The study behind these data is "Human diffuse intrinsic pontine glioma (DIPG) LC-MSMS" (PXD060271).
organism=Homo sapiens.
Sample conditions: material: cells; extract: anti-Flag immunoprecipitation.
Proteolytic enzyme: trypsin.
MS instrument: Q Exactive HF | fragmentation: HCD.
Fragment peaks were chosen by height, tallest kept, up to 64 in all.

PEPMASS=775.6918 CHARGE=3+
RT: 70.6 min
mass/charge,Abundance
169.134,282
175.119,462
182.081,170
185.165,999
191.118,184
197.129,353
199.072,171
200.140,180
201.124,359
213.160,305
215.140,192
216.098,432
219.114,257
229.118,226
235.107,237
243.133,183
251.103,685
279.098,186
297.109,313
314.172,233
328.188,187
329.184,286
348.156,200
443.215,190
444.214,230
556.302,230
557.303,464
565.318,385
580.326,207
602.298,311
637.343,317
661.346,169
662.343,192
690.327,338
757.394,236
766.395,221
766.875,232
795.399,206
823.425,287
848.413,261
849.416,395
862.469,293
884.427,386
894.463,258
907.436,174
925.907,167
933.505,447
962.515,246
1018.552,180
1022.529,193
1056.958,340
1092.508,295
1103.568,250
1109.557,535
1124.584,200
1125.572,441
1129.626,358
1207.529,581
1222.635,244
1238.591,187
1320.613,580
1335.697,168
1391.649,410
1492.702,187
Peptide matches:
* VIDFDENTALDD[Dehydrated]AEEESFRK, probability 25%
* VIDFDENTALDDAE[Dehydrated]EESFRK, probability 10%
Localization is not certain.
Neutral mass: 2324.054 Da
Marked peaks (first sequence):
- y6, 795.399
- y9, 1092.508
- y10, 1207.529
- y11, 1320.613
- y12, 1391.649
- y13, 1492.702
- y16 2+, 925.907
- y18 2+, 1056.958
- b2, 213.160
- b3, 328.188
- a2, 185.165